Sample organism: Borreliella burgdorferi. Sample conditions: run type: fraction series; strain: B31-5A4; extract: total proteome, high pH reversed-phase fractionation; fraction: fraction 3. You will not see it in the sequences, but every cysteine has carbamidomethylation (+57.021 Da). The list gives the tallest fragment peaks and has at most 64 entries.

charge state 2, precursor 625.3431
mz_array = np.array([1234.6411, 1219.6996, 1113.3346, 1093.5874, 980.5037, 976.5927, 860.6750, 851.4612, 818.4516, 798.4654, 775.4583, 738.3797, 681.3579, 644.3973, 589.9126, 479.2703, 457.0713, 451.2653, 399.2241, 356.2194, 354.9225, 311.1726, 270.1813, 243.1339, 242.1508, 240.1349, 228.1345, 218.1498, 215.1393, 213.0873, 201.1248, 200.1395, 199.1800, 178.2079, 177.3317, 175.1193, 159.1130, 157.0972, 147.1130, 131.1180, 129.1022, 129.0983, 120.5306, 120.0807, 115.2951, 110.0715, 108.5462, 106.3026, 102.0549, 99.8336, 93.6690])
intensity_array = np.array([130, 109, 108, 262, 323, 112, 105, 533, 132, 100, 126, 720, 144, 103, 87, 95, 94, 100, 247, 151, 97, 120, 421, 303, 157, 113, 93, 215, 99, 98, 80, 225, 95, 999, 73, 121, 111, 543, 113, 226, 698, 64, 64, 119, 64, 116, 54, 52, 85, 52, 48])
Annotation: 102.05 = immonium E; 129.10 = a2+; 147.11 = y1+; 157.10 = b2+; 200.14 = y2-H2O+; 201.12 = y2-NH3+; 218.15 = y2+; 270.18 = b3+; 399.22 = b4+; 851.46 = y7+; 980.50 = y8+; 1093.59 = y9+
Assignment: VGIEYN[+0.9840]KNIAK (possible) or VGIEYNKN[+0.9840]IAK (possible)
Precursor neutral mass: 1248.672 Da